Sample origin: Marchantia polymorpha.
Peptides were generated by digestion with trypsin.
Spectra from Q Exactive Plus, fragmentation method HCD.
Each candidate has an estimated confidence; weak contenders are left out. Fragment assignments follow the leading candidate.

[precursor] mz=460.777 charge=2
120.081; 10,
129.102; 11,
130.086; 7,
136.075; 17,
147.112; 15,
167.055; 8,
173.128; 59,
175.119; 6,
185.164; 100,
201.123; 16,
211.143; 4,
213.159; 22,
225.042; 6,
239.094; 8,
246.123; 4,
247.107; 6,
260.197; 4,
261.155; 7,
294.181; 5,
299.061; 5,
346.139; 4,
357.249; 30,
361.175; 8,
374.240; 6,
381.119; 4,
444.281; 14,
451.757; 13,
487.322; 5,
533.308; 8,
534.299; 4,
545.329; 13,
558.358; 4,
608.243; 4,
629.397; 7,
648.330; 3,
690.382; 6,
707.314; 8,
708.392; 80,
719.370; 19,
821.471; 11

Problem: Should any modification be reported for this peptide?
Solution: Modifications to report: none.

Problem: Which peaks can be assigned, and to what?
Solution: y1-18 (129.102); y1-17 (130.086); immonium Y (136.075); y1 (147.112); a2 (185.164); internal PL (211.143); b2 (213.159); y2 (260.197); y3 (357.249); y4 (444.281); y5 (545.329); y6-18 (690.382); y6 (708.392); y7 (821.471)

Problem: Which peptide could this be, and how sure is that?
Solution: VIYTSPLK, 0.99

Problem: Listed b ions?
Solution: b2.